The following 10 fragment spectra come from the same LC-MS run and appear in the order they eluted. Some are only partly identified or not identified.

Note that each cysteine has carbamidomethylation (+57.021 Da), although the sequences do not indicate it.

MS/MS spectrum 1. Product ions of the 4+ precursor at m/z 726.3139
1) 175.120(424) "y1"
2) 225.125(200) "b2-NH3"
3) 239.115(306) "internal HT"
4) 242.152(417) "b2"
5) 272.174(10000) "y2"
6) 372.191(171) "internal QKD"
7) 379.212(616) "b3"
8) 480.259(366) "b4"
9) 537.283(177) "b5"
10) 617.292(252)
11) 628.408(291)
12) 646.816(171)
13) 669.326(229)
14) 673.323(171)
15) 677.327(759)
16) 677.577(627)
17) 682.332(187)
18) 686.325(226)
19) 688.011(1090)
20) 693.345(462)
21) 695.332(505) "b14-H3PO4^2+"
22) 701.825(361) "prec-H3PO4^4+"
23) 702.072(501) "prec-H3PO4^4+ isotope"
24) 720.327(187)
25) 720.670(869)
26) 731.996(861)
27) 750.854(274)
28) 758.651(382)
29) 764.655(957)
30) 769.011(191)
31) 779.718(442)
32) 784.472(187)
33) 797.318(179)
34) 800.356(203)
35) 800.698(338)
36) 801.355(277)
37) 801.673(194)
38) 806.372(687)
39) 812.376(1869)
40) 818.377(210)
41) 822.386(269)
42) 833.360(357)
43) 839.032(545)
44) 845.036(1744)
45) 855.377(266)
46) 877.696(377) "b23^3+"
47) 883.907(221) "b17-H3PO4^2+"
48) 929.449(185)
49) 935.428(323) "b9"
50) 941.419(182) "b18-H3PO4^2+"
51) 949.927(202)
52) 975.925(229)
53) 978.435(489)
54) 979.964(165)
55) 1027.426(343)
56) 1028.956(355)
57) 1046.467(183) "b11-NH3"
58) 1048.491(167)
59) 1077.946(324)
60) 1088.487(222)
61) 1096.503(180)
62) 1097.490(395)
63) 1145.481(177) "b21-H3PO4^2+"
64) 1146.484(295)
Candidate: LQHTGPADDGATRS(+79.97)PS(+79.97)IDS(+79.97)IQKDPR [favoured, 65%]; or LQHTGPADDGAT(+79.97)RS(+79.97)PSIDS(+79.97)IQKDPR [outside chance, 10%]; or LQHTGPADDGAT(+79.97)RSPS(+79.97)IDS(+79.97)IQKDPR [outside chance, 5%]
Organism: Mus musculus; Neutral mass: 2901.226 Da

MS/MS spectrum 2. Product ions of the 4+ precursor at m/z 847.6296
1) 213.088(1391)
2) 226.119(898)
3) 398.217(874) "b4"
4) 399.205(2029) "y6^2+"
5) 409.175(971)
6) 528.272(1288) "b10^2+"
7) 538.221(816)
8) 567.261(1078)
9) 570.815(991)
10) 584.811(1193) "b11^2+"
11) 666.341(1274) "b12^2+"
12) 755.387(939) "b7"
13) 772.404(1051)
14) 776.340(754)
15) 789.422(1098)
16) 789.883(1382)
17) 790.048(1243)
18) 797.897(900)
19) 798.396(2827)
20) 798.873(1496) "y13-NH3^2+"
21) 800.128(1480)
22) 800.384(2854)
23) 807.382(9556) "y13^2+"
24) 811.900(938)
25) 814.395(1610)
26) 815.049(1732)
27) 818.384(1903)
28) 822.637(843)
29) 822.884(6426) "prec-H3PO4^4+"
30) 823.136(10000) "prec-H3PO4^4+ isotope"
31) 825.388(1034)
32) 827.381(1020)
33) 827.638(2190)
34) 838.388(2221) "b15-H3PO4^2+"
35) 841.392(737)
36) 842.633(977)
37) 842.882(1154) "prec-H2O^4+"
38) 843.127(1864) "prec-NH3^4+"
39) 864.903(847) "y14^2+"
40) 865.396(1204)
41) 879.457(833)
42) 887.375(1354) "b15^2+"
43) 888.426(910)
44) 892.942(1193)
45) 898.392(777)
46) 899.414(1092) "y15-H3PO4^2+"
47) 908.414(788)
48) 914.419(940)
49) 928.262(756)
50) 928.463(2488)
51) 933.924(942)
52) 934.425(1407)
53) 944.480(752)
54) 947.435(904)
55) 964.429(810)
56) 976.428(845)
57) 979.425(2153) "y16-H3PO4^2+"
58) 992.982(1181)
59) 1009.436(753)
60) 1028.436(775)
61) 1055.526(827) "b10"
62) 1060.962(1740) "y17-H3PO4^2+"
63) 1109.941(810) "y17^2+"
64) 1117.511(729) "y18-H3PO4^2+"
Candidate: SGPRPPYKGDIYCS(+79.97)DPALYCPDEREHAR with an M+1 precursor [probable, 85%]
Organism: Mus musculus; Neutral mass: 3386.489 Da (M+1 peak); Order taken from the database: S1-R4, P5-Y7, K8-D10, C13-S14, P16-D22, E23-R28

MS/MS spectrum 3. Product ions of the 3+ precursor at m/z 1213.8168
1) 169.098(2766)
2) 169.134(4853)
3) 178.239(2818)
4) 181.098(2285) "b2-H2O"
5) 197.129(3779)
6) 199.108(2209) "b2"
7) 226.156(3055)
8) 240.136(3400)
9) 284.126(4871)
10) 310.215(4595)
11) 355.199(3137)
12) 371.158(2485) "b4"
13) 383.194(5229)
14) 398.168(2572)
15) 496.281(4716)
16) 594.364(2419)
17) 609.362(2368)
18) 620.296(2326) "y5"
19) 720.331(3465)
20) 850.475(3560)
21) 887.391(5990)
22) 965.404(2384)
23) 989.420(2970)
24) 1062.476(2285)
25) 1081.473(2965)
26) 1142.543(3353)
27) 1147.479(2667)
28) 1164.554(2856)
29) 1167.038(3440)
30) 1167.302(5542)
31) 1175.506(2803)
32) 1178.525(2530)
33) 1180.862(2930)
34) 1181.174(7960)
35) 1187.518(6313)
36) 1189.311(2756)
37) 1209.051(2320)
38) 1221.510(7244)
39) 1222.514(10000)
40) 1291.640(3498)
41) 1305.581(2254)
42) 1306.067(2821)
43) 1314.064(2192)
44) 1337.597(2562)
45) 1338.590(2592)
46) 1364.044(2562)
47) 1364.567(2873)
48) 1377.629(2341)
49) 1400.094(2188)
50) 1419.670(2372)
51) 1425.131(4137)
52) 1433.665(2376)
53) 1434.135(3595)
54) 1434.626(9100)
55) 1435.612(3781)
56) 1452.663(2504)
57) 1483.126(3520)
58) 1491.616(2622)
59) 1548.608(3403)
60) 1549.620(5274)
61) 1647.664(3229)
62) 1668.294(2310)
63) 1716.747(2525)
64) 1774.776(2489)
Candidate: TPGDFNYAYQKPEN(+0.98)AAGSPDEEDY(+79.97)DYESQEK with an M+1 precursor [outside chance, 20%]; or TPGDFN(+0.98)YAYQKPENAAGSPDEEDY(+79.97)DYESQEK with an M+1 precursor [outside chance, 10%]; or TPGDFNYAYQKPENAAGSPDEEDY(+79.97)DYESQEK with an M+2 precursor [outside chance, 10%]; or TPGDFNYAYQKPENAAGSPDEEDYDY(+79.97)ESQEK with an M+2 precursor [outside chance, 5%]
Neutral mass: 3638.429 Da (M+1 peak)

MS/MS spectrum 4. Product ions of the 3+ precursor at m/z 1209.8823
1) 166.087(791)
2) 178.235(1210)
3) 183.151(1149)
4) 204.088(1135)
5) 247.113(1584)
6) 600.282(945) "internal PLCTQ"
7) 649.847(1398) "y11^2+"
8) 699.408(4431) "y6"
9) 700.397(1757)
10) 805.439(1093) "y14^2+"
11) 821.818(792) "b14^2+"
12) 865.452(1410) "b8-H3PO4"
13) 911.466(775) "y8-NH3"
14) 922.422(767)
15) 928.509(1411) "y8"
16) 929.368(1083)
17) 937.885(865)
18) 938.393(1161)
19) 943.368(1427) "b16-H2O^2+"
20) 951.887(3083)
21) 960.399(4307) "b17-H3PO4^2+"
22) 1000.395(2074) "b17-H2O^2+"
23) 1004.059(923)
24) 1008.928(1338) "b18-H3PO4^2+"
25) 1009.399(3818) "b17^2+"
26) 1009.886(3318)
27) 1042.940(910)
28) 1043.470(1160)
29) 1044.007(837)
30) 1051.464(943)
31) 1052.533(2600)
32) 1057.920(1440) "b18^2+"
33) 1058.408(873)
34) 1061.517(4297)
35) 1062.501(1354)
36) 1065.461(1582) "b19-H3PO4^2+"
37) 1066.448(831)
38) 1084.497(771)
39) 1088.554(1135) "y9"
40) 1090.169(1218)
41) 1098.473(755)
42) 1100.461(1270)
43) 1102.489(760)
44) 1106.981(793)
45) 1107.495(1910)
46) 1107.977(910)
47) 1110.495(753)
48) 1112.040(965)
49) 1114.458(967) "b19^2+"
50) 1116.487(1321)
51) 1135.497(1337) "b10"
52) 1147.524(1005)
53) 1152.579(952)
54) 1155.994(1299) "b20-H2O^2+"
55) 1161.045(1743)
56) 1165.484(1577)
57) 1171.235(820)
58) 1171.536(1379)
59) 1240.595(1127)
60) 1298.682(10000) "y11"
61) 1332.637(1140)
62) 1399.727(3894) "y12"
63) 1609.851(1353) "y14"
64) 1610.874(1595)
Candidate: GIHNFRAS(+79.97)GDYDNDCTNPITPLCTQPDQVIK with an M+1 precursor [favoured, 80%]; or GIHNFRASGDYDNDCT(+79.97)NPITPLCTQPDQVIK with an M+1 precursor [outside chance, 5%]
Organism: Mus musculus; Neutral mass: 3626.625 Da (M+1 peak)

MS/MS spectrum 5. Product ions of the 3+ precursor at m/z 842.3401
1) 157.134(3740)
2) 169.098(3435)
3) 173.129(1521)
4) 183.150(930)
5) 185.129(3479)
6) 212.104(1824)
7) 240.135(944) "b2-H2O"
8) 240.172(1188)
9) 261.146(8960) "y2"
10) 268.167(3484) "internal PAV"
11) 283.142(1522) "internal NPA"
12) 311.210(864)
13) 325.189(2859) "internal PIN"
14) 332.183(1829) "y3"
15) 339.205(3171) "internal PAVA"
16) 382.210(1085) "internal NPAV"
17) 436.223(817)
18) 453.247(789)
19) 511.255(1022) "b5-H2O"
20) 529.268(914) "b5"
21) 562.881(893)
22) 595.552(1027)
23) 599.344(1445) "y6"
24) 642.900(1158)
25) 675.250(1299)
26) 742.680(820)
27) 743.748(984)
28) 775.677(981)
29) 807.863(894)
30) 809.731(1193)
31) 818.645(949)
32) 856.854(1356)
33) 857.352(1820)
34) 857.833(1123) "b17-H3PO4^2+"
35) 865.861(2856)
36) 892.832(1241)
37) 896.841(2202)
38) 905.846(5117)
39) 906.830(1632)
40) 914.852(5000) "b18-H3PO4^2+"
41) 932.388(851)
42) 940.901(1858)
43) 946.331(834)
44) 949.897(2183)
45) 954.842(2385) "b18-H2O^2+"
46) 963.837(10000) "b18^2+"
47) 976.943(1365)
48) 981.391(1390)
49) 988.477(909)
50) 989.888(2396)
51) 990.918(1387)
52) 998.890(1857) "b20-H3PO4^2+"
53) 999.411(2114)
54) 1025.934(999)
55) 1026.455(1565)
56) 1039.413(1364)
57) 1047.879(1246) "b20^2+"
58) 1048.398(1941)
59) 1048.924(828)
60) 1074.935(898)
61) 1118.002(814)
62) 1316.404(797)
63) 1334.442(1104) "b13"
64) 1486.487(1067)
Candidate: EKEAAGGNDS(+79.97)S(+79.97)GATS(+79.97)PINPAVALE [favoured, 70%]; or EKEAAGGNDS(+79.97)S(+79.97)GAT(+79.97)SPINPAVALE [outside chance, 5%]; or EKEAAGGNDS(+79.97)SGAT(+79.97)S(+79.97)PINPAVALE [outside chance, 5%]
Organism: Mus musculus; Neutral mass: 2523.998 Da

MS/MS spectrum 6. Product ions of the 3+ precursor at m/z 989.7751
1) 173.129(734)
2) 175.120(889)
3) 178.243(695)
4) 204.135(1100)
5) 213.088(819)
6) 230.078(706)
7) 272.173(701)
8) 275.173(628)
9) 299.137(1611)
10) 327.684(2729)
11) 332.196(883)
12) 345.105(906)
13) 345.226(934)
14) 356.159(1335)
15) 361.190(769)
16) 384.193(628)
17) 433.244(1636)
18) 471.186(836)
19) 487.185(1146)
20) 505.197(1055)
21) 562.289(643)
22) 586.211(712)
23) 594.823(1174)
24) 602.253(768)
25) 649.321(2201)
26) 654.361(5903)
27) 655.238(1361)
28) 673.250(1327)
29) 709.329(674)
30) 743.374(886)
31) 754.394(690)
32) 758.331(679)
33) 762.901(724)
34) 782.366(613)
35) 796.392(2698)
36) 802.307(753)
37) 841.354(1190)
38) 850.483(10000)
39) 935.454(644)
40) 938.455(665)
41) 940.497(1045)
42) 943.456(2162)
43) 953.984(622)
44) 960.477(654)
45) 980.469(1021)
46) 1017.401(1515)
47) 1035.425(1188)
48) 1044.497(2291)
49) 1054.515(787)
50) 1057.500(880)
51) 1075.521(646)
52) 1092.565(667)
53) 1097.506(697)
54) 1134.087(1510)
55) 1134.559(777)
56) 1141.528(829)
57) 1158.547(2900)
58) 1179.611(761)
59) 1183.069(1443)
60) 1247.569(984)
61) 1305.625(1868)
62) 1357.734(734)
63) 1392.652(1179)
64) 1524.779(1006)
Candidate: none found
Neutral mass: 2966.303 Da

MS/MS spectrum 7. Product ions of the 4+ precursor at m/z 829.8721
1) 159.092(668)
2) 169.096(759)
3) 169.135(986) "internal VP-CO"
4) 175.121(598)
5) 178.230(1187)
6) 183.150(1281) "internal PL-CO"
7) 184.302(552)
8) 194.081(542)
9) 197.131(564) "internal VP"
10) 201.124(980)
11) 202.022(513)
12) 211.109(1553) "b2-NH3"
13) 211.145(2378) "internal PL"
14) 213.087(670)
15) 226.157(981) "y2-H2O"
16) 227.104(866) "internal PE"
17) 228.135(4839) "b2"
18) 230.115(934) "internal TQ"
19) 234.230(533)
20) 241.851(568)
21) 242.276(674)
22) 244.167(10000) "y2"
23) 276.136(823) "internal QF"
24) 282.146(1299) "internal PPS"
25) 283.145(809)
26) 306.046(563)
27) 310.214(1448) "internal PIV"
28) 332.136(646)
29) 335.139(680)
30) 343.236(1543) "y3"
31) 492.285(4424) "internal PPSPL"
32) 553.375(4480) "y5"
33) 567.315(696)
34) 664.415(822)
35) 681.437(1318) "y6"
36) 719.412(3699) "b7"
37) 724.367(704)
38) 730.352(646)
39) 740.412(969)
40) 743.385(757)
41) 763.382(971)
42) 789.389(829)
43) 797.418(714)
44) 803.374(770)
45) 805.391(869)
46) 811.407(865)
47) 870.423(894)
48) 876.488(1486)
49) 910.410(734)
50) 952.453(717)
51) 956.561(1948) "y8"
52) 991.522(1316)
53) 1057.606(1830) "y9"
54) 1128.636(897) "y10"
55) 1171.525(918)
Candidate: VQPPSPLPSS(+79.97)IDSNS(+79.97)S(+79.97)PEEATQFQPIVPK [outside chance, 15%]; or VQPPSPLPSSIDS(+79.97)NS(+79.97)S(+79.97)PEEATQFQPIVPK [outside chance, 15%]; or VQPPSPLPSS(+79.97)IDS(+79.97)NSS(+79.97)PEEATQFQPIVPK [outside chance, 10%]; or VQPPSPLPS(+79.97)SIDSNS(+79.97)S(+79.97)PEEATQFQPIVPK [outside chance, 10%]
Neutral mass: 3315.459 Da

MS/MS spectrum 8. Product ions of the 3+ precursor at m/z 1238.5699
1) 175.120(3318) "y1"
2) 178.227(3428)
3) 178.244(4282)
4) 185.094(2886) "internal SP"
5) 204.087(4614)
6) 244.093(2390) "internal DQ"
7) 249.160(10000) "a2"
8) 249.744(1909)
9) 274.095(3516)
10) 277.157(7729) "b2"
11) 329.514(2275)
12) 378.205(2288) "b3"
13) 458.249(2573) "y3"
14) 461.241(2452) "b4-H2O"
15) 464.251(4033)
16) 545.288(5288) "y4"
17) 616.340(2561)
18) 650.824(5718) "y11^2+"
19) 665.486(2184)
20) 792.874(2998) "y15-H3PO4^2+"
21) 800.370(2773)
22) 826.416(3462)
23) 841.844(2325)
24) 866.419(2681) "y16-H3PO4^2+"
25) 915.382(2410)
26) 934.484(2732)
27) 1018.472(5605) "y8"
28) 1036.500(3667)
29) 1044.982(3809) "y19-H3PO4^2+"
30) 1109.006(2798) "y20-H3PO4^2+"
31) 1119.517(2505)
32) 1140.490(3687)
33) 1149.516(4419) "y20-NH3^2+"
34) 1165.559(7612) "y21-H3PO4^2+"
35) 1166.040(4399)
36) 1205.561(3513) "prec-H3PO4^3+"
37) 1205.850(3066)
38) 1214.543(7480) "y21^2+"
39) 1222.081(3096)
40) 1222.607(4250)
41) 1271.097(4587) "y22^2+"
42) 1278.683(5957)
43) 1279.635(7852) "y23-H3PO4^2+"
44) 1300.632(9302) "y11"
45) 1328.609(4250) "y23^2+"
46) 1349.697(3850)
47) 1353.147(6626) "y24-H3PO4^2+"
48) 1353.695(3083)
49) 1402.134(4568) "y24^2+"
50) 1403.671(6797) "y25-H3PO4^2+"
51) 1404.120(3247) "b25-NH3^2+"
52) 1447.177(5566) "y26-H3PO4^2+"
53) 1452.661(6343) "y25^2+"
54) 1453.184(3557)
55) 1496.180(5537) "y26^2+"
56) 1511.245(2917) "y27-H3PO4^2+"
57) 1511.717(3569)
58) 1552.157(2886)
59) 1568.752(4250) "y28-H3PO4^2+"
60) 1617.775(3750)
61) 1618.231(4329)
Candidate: LYTTDQSTFDILQDLEFSAGS(+79.97)PGKETNESPWR with an M+1 precursor [uncertain, 60%]; or LYTTDQSTFDILQDLEFS(+79.97)AGSPGKETNESPWR with an M+1 precursor [uncertain, 40%]
Organism: Mus musculus; Neutral mass: 3712.688 Da (M+1 peak)

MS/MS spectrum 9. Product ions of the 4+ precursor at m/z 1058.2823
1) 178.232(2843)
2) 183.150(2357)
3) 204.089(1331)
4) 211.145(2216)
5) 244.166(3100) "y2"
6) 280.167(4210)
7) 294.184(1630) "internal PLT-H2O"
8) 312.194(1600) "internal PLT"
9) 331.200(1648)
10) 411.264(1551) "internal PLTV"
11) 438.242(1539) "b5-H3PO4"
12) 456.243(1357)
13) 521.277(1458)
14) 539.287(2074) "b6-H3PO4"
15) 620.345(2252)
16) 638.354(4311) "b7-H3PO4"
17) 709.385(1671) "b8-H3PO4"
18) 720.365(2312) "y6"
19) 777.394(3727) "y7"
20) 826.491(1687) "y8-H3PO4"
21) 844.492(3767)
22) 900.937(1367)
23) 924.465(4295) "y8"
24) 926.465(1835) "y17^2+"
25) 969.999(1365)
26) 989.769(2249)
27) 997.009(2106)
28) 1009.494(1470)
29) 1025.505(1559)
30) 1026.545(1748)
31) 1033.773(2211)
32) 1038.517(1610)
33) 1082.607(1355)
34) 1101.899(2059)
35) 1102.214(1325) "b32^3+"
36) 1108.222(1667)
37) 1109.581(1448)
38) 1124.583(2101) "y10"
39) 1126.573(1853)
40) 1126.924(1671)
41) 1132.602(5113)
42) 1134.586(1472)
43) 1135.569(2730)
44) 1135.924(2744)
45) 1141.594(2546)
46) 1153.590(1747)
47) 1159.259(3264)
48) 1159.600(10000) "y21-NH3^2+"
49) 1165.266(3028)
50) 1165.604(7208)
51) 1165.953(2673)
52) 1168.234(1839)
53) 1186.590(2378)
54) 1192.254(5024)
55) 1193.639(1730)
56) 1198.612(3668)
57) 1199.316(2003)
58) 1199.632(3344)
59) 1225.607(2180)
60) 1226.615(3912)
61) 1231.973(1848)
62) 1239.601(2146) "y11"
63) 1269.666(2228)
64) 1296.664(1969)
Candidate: TGS(+79.97)PLTVATGNDQAATEAKIEKLPSISDLDSIFGPVLS(+79.97)PK with an M+2 precursor [uncertain, 40%]; or T(+79.97)GSPLTVATGNDQAATEAKIEKLPSISDLDSIFGPVLS(+79.97)PK with an M+2 precursor [outside chance, 20%]; or TGSPLT(+79.97)VATGNDQAATEAKIEKLPSISDLDSIFGPVLS(+79.97)PK with an M+2 precursor [outside chance, 15%]; or TGSPLTVATGNDQAAT(+79.97)EAKIEKLPSISDLDSIFGPVLS(+79.97)PK with an M+2 precursor [outside chance, 5%]
Neutral mass: 4229.100 Da (M+2 peak)

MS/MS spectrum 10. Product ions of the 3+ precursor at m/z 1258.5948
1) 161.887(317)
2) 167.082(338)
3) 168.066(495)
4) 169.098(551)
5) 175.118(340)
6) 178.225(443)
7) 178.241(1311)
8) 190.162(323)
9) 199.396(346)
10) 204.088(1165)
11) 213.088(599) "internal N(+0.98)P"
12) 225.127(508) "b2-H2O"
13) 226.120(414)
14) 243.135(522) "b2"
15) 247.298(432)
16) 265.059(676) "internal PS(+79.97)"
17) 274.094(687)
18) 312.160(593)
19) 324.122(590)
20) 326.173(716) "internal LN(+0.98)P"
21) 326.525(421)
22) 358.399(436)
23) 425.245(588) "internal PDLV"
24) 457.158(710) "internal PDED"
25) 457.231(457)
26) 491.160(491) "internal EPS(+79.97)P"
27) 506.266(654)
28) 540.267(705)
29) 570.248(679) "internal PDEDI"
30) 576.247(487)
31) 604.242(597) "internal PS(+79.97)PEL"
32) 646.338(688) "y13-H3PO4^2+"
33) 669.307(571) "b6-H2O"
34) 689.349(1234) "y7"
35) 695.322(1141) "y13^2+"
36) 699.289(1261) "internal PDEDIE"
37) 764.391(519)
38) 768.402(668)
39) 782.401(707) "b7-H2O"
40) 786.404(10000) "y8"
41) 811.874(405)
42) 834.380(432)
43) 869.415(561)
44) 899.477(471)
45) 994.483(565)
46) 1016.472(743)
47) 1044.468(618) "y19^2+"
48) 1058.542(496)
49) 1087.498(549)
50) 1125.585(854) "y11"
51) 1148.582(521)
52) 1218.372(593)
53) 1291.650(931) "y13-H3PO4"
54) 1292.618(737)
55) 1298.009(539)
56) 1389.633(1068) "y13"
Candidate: EIDLESIFSLN(+0.98)PDLVPDEDIEPS(+79.97)PELPPPSSSSK [uncertain, 40%]; or EIDLESIFSLNPDLVPDEDIEPS(+79.97)PELPPPSSSSK with an M+1 precursor [outside chance, 20%]
Neutral mass: 3772.763 Da

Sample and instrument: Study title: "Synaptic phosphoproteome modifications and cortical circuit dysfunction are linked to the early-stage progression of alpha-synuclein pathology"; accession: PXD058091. Origin (species): Mus musculus. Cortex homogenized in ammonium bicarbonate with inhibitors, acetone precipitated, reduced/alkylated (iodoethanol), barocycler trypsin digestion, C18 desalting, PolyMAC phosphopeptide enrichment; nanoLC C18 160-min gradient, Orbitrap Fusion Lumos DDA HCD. For digestion, trypsin was used. Data were collected with HCD fragmentation on Orbitrap Fusion Lumos.